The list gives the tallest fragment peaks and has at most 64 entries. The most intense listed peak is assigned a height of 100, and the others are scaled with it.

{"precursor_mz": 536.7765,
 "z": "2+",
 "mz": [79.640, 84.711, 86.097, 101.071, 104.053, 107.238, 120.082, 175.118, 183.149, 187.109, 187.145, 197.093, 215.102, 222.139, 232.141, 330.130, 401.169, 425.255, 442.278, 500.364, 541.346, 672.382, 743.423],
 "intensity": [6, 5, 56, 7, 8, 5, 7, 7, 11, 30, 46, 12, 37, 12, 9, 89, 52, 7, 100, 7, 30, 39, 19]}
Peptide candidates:
  [+27.9949]-SVDAMVPIGR | fairly confident, 85%
PTMs: formylation on the N-terminus
Molecular formula: C45H77N13O15S
Monoisotopic mass: 1071.5383 Da
Observed mass: 1071.538 Da
Order not fixed by the main ion series: S1-V2, P7-I8
Fragment matches: immonium L/I 86.10, immonium M 104.05, y1 175.12, a2 187.11, b2-H2O 197.09, b2 215.10, y2 232.14, b3 330.13, b4 401.17, y4-NH3 425.26, y4 442.28, y5 541.35, y6 672.38, y7 743.42

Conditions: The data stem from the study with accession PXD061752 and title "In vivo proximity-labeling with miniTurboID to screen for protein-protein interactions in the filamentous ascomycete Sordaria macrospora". The sample material stems from Sordaria macrospora. Sample conditions: material: mycelium, biotin affinity-enriched proteins; medium: Biomalt maize medium. Digestion was done with trypsin. Instrument: Q Exactive HF. These are deconvoluted peaks, so an ion of higher charge, the precursor included, can appear at its 1+ m/z.